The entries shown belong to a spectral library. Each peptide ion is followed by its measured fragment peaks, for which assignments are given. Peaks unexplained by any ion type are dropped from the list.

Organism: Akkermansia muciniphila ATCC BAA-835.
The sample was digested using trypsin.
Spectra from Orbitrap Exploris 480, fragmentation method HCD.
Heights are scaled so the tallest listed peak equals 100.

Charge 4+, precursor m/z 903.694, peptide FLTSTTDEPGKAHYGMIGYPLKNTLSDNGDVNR
120.081	57	immonium F
233.165	100	a(2)
261.160	51	b(2)
362.208	19	b(3)
388.231	16	y(3)
431.229	8	b(4)-H2O
666.830	11	y(12)++
674.322	20	y(6)
771.899	29	y(14)++
789.352	13	y(7)
876.382	37	y(8)
881.943	13	y(16)++
899.441	14	parent-NH3++++
899.691	16	parent-NH3++++ M+1
906.452	27	y(25)+++
938.475	8	y(17)++
949.475	8	y(26)+++
987.813	10	y(27)+++
989.466	18	y(9)
1021.497	22	y(28)+++
1032.516	16	y(19)++
1055.181	20	y(29)+++
1084.192	27	y(30)+++
1090.516	13	y(10)
1114.049	15	y(20)++
1117.872	62	y(31)+++
1204.558	27	y(11)
1359.183	11	y(25)++
P(correct): 99%

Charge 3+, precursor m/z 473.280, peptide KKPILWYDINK
129.102	54	b(2)++
136.076	37	immonium Y
147.112	16	y(1)
159.092	73	immonium W
183.149	21	int(PI-CO)
211.144	17	int(PI)
244.129	11	y(2)-NH3
257.198	15	b(2)
261.156	47	y(2)
279.097	12	int(YD)
324.228	18	int(PIL)
374.240	30	y(3)
411.194	23	y(6)-NH3++
465.175	13	int(WYD)
467.335	17	b(4)
489.267	59	y(4)
580.418	29	b(5)
652.330	100	y(5)
838.410	49	y(6)
P(correct): 99%

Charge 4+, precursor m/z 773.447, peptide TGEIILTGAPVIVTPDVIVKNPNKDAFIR
102.055	17	immonium E
120.081	25	immonium F
159.077	35	b(2)
169.133	41	int(PV-CO)
175.119	19	y(1)
197.128	51	int(PV)
288.119	100	b(3)
310.213	26	int(PVI)
343.198	23	int(LTGA)
373.209	19	a(4)
401.203	72	b(4)
506.311	19	y(4)
514.288	37	b(5)
575.994	28	y(15)+++
609.678	16	y(16)+++
745.766	44	y(20)+++
757.449	21	y(13)++
838.470	16	b(9)-H2O
856.480	32	b(9)
914.010	90	y(16)++
960.524	40	y(8)
963.545	97	y(17)++
1020.088	88	y(18)++
1052.600	24	b(11)
1074.571	37	y(9)
1118.157	82	y(20)++
1202.674	21	y(10)
P(correct): 98%

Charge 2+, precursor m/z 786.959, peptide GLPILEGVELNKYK
129.102	81	y(1)-H2O
136.076	16	immonium Y
143.118	17	a(2)
147.113	17	y(1)
268.166	24	b(3)
310.176	10	y(2)
324.228	18	int(LPI)
381.250	16	b(4)
453.273	14	int(PILE)
701.901	86	y(12)++
702.402	100	y(12)++ M+1
794.440	16	y(6)
950.532	45	y(8)
1079.576	49	y(9)
1192.659	50	y(10)
1402.798	10	y(12)
P(correct): 90%